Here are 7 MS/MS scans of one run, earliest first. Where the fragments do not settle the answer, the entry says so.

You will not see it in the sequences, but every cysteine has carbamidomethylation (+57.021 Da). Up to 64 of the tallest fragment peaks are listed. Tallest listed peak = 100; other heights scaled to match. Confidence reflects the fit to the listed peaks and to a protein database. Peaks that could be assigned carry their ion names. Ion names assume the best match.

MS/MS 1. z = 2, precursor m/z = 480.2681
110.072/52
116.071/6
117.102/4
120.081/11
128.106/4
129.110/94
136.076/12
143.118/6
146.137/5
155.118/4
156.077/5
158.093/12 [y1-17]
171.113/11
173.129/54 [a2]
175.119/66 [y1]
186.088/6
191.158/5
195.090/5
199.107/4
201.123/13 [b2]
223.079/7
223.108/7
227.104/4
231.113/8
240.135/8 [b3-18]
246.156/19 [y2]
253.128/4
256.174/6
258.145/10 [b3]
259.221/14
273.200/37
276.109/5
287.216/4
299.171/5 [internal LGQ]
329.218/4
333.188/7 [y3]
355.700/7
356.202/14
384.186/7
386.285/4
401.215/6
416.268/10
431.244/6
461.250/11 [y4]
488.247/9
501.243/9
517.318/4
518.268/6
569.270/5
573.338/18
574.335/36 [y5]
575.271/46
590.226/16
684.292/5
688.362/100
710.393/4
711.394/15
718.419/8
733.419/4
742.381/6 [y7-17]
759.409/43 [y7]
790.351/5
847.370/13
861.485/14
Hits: {"SLGQLQSAR": 0.99}
Protein match: LIM and cysteine-rich domains protein 1 (LMCD1, Q9NZU5)
Protein's organism: Homo sapiens
Observed mass: 958.522 Da
Peptide ends: one end was not made by the enzyme

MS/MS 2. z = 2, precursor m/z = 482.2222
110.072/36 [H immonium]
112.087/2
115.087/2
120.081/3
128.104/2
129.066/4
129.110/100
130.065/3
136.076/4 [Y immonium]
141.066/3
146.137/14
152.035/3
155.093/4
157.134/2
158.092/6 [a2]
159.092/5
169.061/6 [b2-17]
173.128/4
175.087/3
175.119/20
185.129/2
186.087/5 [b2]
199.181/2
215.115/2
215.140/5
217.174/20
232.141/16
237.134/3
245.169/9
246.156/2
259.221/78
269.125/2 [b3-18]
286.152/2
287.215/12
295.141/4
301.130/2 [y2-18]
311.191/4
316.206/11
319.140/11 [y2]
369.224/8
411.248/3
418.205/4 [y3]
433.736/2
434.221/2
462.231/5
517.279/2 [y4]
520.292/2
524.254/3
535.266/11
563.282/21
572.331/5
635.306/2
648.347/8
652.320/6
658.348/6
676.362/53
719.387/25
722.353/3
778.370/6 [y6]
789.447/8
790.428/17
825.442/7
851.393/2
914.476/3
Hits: {"GQTCVVHY": 0.45, "something else": 0.55}
Observed mass: 962.430 Da

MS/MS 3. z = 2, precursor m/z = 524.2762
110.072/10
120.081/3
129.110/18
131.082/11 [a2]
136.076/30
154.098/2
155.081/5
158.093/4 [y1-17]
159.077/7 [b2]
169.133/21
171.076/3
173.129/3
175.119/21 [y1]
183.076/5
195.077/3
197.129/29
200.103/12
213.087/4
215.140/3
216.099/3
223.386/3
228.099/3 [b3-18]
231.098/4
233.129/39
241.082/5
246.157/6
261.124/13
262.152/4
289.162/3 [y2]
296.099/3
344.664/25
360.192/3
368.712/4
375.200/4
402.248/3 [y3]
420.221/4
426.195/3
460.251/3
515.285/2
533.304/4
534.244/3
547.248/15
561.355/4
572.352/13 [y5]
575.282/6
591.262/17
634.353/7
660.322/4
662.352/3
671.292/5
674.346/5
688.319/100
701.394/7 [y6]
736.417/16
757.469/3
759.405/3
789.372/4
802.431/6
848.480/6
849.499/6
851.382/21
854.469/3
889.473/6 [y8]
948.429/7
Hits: {"SASTEGLLNR": 0.90}
Protein match: Inactive dipeptidyl peptidase 10 (DPP10, Q8N608)
Protein's organism: Homo sapiens
Observed mass: 1046.538 Da
Peptide ends: one end was not made by the enzyme

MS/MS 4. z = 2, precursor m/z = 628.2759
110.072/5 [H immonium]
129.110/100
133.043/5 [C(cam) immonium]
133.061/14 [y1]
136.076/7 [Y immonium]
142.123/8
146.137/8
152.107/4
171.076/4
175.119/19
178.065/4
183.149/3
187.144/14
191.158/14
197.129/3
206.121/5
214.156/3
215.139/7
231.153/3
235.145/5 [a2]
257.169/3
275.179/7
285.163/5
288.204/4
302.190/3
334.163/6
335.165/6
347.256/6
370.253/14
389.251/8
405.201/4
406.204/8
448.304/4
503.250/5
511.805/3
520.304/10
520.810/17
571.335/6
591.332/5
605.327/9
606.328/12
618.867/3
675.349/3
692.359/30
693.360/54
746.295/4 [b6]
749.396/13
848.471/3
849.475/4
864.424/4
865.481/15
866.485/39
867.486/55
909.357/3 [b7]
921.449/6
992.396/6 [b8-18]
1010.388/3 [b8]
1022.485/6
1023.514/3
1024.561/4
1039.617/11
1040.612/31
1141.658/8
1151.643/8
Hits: {"VYCGHEYTIN": 0.45, "something else": 0.55}
Observed mass: 1254.537 Da

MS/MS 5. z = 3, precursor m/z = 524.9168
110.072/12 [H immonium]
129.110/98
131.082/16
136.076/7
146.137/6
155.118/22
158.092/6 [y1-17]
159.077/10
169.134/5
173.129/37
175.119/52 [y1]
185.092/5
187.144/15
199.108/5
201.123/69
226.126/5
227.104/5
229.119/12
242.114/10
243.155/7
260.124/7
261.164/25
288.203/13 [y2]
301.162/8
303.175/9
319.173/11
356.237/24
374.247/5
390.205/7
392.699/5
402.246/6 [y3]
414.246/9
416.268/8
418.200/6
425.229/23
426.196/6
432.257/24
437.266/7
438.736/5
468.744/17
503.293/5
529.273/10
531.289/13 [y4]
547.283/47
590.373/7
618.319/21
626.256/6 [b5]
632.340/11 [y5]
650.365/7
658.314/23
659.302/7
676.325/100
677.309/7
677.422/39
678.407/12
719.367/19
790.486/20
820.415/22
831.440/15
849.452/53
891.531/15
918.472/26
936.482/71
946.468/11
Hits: {"IMHDEVSETENIR": 0.90}
Protein match: Ras-specific guanine nucleotide-releasing factor 1 (RASGRF1, Q13972)
Protein's organism: Homo sapiens
Observed mass: 1571.729 Da

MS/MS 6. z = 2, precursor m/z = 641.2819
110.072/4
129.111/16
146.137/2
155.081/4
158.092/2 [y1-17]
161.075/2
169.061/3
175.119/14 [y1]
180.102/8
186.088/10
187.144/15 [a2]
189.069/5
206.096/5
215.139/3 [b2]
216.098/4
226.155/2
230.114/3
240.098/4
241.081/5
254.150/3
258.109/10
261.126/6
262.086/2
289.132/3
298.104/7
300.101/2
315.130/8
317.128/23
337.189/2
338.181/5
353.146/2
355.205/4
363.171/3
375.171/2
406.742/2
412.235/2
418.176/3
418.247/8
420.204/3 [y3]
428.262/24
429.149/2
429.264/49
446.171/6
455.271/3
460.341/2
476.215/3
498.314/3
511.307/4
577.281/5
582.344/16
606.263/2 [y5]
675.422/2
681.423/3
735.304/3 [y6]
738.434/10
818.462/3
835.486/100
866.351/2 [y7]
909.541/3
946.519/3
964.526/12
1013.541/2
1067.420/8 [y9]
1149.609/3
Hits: {"TISNMEADMNR": 0.75, "something else": 0.25}
Observed mass: 1280.549 Da

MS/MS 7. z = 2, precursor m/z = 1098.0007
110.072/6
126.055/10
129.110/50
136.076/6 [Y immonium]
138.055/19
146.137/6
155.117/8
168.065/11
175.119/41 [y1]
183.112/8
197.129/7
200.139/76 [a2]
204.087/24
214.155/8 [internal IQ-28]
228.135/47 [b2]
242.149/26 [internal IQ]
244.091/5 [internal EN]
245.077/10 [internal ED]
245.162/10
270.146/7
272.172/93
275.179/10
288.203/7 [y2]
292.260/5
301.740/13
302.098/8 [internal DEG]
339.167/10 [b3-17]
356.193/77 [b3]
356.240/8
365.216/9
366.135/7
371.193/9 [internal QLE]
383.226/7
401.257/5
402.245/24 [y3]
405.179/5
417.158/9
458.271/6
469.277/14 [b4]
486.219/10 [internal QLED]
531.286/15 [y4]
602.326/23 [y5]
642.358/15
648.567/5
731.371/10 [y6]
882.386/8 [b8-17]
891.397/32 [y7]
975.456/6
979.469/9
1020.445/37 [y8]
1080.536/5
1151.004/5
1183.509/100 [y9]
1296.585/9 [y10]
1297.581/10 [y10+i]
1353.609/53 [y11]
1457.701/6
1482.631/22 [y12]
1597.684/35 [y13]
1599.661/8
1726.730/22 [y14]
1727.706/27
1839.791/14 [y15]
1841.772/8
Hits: {"NIQLEDEGIYECEAENIR": 0.99}
Protein match: Contactin-1 (CNTN1, Q12860)
Protein's organism: Homo sapiens
Observed mass: 2193.987 Da
Peptide ends: one end was not made by the enzyme

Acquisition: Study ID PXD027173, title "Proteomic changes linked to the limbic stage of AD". Sample: Homo sapiens. Postmortem brain regions affected in the limbic stage of Alzheimer's disease (Braak III-IV) were compared with control brains by global proteomics, acetylation stoichiometry and phosphoproteomics. The regions are total hippocampus, CA1, entorhinal cortex and perirhinal cortex. Only 7 runs are deposited here, all from Alzheimer's disease tissue, mostly phosphoproteome runs. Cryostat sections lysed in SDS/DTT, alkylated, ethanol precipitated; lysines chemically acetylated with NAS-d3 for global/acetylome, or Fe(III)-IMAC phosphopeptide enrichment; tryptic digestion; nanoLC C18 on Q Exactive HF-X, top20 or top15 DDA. Recorded for this sample: material: brain tissue, entorhinal cortex; clinical group: Alzheimer's disease (Braak stage III-IV); extract: NAS-d3 chemical acetylation, unenriched peptides (global proteome and acetylome). Proteins were cut into peptides with trypsin. The peptide ions were fragmented by HCD.